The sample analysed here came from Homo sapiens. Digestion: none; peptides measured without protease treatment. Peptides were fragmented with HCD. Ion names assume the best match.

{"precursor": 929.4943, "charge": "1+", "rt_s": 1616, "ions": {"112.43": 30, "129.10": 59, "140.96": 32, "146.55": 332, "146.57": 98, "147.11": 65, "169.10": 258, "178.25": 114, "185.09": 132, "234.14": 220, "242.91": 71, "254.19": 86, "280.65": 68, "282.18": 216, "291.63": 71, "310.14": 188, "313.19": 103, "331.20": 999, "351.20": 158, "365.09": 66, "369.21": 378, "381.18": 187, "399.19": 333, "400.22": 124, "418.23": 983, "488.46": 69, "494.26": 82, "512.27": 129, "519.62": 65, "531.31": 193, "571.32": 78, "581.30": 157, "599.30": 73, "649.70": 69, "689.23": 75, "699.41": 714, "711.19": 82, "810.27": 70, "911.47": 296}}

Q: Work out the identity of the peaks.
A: 147.11 = y1, 234.14 = y2, 331.20 = y3, 418.23 = y4, 531.31 = y5, 699.41 = y7, 399.19 = b4, 512.27 = b5, 129.10 = y1-H2O, 313.19 = y3-H2O, 400.22 = y4-H2O, 381.18 = b4-H2O, 494.26 = b5-H2O, 581.30 = b6-H2O, 169.10 = int(PA), 185.09 = int(SP), 282.18 = int(PAI), 369.21 = int(PAIS)

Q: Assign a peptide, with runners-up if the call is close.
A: {"ETPAISPSK": "confident"}

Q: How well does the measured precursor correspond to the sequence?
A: The error is +0.5 ppm relative to the theoretical m/z of 929.4938.

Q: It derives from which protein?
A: Deoxyuridine 5'-triphosphate nucleotidohydrolase, mitochondrial (DUT, P33316), residues 94 to 102.

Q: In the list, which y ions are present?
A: y1, y2, y3, y4, y5 and y7.